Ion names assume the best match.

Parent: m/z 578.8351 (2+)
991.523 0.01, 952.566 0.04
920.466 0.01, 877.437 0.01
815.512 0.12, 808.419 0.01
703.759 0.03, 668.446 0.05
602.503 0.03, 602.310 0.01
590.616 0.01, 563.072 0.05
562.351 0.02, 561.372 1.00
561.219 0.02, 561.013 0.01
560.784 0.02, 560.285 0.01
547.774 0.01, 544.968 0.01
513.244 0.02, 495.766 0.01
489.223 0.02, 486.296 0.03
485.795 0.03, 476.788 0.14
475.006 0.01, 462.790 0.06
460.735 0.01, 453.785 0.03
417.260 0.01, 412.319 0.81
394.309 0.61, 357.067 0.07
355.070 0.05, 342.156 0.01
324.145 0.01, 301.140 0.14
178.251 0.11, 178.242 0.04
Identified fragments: 342.156 is y2 +HW, 489.223 is y3 +F, 602.310 is y4 +I, 668.446 is b6, 815.512 is b7 +F, 952.566 is b8 +H, 476.788 is b8²⁺, 324.145 is y2-H2O
Peptide: ATIRLIFHW
Conf.: fairly confident
Mods: none; Monoisotopic mass: 1155.6553 Da; Precursor mass error: +0.3 ppm; Bonds covered: 4 of 8; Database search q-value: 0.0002; Protein's organism: Homo sapiens; Measured neutral mass: 1155.656 Da

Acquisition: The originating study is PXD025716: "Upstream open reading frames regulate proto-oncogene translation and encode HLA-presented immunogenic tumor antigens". Species of origin: Homo sapiens. Experimental condition: material: CD34-enriched hematopoietic progenitor cells from mobilized blood; clinical group: benign (no hematological malignancy); extract: HLA class I peptides (W6/32 immunoaffinity); method: nano-LC-MS/MS, Orbitrap Fusion Lumos, CID, positive. Prep note: protease digestion skipped. The method of fragmentation was CID.